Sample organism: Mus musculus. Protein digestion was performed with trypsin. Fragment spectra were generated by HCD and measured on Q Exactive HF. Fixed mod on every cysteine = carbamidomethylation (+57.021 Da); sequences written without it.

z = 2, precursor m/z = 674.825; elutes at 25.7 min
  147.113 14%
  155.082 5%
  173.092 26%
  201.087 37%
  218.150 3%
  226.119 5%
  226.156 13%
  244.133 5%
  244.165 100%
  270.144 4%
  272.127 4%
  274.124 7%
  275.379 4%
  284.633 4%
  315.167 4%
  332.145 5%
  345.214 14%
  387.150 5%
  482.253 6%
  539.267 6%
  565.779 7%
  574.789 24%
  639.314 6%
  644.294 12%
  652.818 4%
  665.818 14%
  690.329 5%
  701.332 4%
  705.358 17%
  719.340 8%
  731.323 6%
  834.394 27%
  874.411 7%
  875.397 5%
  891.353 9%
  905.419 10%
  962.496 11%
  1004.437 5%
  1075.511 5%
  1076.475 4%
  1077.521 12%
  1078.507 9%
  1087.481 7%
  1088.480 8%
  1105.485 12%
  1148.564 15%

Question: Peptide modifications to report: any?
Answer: None to report.

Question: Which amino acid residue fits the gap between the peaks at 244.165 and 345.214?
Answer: Observed 101.049, residue mass 101.048, matched to threonine (T).

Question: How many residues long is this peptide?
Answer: Residue count: 12.

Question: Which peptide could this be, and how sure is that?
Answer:
1. AEADKESCLTPK, 99%

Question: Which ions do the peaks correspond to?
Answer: {"147.113": "y1", "173.092": "a2", "201.087": "b2", "226.156": "y2-H2O", "244.133": "a3", "244.165": "y2", "272.127": "b3", "274.124": "int. CL", "315.167": "int. ADK", "345.214": "y3", "387.150": "b4", "539.267": "y9(2+)", "565.779": "y10-H2O(2+)", "574.789": "y10(2+)", "639.314": "y11(2+)", "644.294": "b6", "665.818": "p-H2O(2+)", "705.358": "y6", "731.323": "b7", "834.394": "y7", "891.353": "b8", "962.496": "y8", "1004.437": "b9", "1077.521": "y9", "1087.481": "b10-H2O", "1088.480": "b10-H2O iso1", "1105.485": "b10", "1148.564": "y10"}

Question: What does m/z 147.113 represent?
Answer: Ion: y1. m/z: 147.113. Corresponds to the last residue (K), charge 1+.

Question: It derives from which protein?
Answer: Albumin (Alb, P07724), residues 194 to 205.

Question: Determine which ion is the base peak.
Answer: That peak, m/z 244.165, is y2: the last 2 residues (PK), charge 1+.